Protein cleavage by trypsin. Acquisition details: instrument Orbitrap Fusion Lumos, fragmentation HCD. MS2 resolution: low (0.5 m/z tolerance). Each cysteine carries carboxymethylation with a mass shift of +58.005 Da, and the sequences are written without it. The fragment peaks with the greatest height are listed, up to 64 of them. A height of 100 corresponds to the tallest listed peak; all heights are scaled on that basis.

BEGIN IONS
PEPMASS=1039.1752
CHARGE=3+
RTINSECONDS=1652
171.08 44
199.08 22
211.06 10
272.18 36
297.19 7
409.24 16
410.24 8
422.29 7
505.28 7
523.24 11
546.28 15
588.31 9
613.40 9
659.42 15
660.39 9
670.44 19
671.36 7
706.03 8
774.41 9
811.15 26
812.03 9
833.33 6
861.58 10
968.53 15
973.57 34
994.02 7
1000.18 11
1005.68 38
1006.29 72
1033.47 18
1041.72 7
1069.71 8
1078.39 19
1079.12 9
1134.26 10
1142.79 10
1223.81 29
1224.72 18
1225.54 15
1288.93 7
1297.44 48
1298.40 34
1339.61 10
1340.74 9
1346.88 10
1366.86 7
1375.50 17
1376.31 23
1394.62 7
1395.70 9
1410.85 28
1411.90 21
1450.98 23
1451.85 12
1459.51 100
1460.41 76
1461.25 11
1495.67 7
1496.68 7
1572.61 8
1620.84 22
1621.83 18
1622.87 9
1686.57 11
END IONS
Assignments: y2+ +PR = 272.18; y3+ +H = 409.24; y4+ +H = 546.28; y5+ +I = 659.42; y6+ +D = 774.41; y8+ +GH = 968.53; y11++ +GSL = 613.40; y12+ +N = 1339.61; y13++ +A = 706.03; y15+ +PI = 1620.84; y15++ = 811.15; y16++ +T = 861.58; y20++ = 1078.39; y22++ +YQ = 1223.81; y23++ +F = 1297.44; y24++ +V = 1346.88; y25++ +G = 1375.50; y27++ +PA = 1459.51; y27+++ = 973.57; y28+++ +P = 1005.68; b2+ +TP = 199.08; b6+ = 523.24; b8+ +FY = 833.33; b13+ = 1394.62; b14+ +T = 1495.67; b6-H2O+ = 505.28; a2+ = 171.08; b7+ or y12++ = 670.44; y26++ or y13+ = 1410.85; parent-H2O+++ = 1033.47; y12+ M+1 = 1340.74; b14+ M+1 = 1496.68; y15+ M+1 = 1621.83
Best match: TPPAGVFYQGW[Dioxidation]SATPIANGSLGHDIHHPR
Posterior probability: 0.75
Alternatives: anything else - 0.25
Precursor neutral mass: 3114.504 Da